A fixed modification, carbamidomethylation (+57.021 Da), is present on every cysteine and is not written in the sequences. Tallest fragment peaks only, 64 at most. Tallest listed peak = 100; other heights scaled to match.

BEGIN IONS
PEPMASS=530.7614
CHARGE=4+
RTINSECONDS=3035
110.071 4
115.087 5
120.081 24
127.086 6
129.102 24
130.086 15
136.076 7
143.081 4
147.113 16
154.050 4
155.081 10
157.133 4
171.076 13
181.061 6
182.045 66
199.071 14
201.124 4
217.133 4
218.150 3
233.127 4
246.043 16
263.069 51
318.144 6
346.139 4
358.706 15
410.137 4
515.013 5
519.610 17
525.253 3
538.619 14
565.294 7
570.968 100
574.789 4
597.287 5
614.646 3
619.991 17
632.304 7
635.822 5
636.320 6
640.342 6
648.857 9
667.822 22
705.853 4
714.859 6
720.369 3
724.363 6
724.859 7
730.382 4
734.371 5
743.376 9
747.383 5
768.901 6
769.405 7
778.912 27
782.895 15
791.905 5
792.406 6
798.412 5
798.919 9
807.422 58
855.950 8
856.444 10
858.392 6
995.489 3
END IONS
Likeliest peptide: DM(+15.99)FPGPYPRTPEERAAAAK
Confidence: firm
Molecular formula: C93H142N26O29S
Matched intensity: 64%
Protein match: NADH dehydrogenase [ubiquinone] 1 beta subcomplex subunit 8, mitochondrial (NDUFB8, O95169)
Protein positions: 35-53
Protein's organism: Homo sapiens
Neutral mass: 2119.016 Da
Order taken from the database: D1-M2, P8-E12, E13-A17
Assigned peaks: internal AA-CO (115.087) | imm F (120.081) | internal PG-CO (127.086) | y1-H2O (129.102) | y1-NH3 (130.086) | imm Y (136.076) | internal AA (143.081) | y1 (147.113) | internal PG (155.081) | b2-CH4SO (199.071) | y2-NH3 (201.124) | y2 (218.150) | b2 (263.069) | internal GPY (318.144) | b3-CH4SO (346.139) | y7++ (358.706) | b3 (410.137) | y14+++ (519.610) | y15+++ (538.619) | y16+++ (570.968) | y17+++ (619.991) | y12-NH3++ (640.342) | y12++ (648.857) | y13++ (730.382) | y14++ (778.912) | y15-H2O++ (798.412) | y15-H2O++ isotope (798.919) | y15++ (807.422) | y16++ (855.950) | y16++ isotope (856.444)

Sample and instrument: Source species: Homo sapiens. Digestion: trypsin. Which fragmentation method? HCD.